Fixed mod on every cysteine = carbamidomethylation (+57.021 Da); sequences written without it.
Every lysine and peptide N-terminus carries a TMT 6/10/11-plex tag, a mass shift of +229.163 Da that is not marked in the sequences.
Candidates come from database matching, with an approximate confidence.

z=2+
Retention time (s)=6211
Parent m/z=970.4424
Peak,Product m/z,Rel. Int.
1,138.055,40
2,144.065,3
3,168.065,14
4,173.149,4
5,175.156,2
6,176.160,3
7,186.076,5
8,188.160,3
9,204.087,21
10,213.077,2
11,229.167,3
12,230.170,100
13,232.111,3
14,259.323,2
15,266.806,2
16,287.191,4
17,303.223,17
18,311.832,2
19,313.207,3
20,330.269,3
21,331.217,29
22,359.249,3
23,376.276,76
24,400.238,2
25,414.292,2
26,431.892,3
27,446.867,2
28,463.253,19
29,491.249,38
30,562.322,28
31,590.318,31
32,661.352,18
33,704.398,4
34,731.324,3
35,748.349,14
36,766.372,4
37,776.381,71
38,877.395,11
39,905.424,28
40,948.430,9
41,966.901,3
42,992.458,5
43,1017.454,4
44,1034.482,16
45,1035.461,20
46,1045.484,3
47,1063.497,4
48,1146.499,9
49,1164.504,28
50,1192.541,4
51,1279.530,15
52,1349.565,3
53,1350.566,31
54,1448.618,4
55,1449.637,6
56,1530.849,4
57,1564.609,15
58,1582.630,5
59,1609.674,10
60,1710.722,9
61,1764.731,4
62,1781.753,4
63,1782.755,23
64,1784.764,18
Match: TCVADESAEN(-nh3)CDK (75%)
Labelled peaks: 230.170 = cleaved tag; 303.223 = a1; 331.217 = b1; 359.249 = y1-NH3; 376.276 = y1; 463.253 = a2; 491.249 = b2; 562.322 = a3; 590.318 = b3; 661.352 = b4; 731.324 = y4-NH3; 748.349 = y4; 776.381 = b5; 877.395 = y5; 905.424 = b6; 948.430 = y6; 992.458 = b7; 1017.454 = y7-H2O; 1035.461 = y7; 1045.484 = b8-H2O; 1063.497 = b8; 1146.499 = y8-H2O; 1164.504 = y8; 1192.541 = b9; 1279.530 = y9; 1350.566 = y10; 1449.637 = y11; 1564.609 = b12; 1609.674 = y12

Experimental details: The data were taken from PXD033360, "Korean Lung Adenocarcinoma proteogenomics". Biological source: Homo sapiens. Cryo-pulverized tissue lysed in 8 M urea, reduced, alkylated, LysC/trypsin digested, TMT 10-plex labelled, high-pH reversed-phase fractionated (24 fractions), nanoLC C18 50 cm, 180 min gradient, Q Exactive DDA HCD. The sample: material: lung tissue; clinical group: never-smoker lung adenocarcinoma without EGFR or ALK alteration; extract: tryptic peptides, high-pH reversed-phase fraction, global proteome; fraction: 9. The peptides come from proteins digested with trypsin. Fragment spectra were generated by HCD and measured on Q Exactive.